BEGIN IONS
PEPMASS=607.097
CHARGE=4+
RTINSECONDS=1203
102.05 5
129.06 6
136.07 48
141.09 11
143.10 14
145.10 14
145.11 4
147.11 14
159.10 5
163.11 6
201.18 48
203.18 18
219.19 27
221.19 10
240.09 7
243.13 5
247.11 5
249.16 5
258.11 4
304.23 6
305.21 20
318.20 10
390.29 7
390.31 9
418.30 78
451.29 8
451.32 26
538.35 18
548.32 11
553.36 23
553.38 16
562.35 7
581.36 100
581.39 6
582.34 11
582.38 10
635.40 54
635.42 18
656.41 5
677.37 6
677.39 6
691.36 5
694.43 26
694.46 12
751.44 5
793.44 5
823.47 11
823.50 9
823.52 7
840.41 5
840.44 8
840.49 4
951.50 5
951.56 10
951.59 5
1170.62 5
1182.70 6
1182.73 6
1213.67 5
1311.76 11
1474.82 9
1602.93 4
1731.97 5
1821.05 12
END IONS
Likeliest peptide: [+304.2054]-LYIEQYEK[+304.2054]DPSK[+304.2054], near certain, 99%
Molecular formula: C90[13C]21H177N24[15N]3O32; Theoretical neutral mass: 2424.3669 Da; Matched intensity: 51%; From protein: phosphoglucomutase (alpha-D-glucose-1,6-bisphosphate-dependent) (Ahy_A05g022320, A0A444Z2W0); Position in protein: 536-547; Order taken from the database: K8-D9
Fragment matches: b2 581.36; b1 418.30; y3 635.40; imm Y 136.07; y1 451.32; a2 553.36; y2 538.35; y6 1311.76; b5 951.56; y3 2+ 318.20; y7 1474.82; b4 823.50; a1 390.31; int(YEK[+304.2054]D) 840.44; int(EK[+304.2054]) 562.35; y5 1182.73; imm E 102.05; int(IE) 243.13; y9 1731.97; y8-NH3 2+ 793.44; int(EQ) 258.11

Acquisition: The biological material was derived from Arachis hypogaea. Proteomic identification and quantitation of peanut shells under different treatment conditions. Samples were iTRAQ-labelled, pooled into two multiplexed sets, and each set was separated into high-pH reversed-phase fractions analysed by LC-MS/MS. The sample: run type: fraction series; material: shell; extract: high-pH reversed-phase peptide fraction; itraq channels: mixed treatment conditions. Peptides were generated by digestion with trypsin. What were the spectra measured on? TripleTOF 5600.